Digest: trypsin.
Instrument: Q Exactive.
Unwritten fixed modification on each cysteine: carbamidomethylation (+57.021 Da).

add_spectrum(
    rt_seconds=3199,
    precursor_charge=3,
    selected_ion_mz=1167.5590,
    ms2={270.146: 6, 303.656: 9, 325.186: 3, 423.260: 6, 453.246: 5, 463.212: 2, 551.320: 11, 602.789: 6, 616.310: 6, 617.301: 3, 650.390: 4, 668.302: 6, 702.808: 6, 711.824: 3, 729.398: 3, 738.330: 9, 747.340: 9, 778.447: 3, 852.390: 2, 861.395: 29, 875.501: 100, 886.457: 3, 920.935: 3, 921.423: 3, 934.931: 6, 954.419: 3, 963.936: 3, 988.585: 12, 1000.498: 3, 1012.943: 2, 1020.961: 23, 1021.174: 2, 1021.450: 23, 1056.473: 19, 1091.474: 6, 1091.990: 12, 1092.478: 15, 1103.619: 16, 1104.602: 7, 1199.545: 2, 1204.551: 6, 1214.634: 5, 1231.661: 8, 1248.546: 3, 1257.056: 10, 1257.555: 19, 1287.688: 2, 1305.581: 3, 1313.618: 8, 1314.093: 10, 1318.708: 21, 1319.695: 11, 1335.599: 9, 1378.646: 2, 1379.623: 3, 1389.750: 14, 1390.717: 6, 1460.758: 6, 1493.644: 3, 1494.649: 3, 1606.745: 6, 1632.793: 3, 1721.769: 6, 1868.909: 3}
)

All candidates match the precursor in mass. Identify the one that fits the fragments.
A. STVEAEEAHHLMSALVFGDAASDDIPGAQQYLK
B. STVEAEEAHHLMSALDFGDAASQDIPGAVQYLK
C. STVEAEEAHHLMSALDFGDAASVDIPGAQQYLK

It's B: STVEAEEAHHLMSALDFGDAASQDIPGAVQYLK.

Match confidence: 99%
Fragment matches: 875.501 y8; 861.395 b16²⁺; 1020.961 b19²⁺; 1318.708 y12; 1056.473 b20²⁺; 1257.555 b24²⁺ iso1; 1103.619 y10; 1389.750 y13; 988.585 y9; 1091.990 b21²⁺; 551.320 y4; 1257.056 b24²⁺; 738.330 b14-H2O²⁺; 1335.599 b12; 747.340 b14²⁺; 1231.661 y11; 934.931 b17²⁺; 1204.551 b11; 1091.474 b10; 1460.758 y14; 602.789 b11²⁺; 1606.745 b15; 616.310 internal PGAVQY; 1721.769 b16; 668.302 b12²⁺; 423.260 y3; 702.808 b13-H2O²⁺; 270.146 b3-H2O; 453.246 internal PGAVQ; 1214.634 y11-NH3; 650.390 y5; 1494.649 b14 iso1; 1632.793 y16; 711.824 b13²⁺; 325.186 internal PGAV; 778.447 y7; 1248.546 b24-NH3²⁺; 1493.644 b14; 954.419 b9; 852.390 b16-H2O²⁺; 1199.545 b23²⁺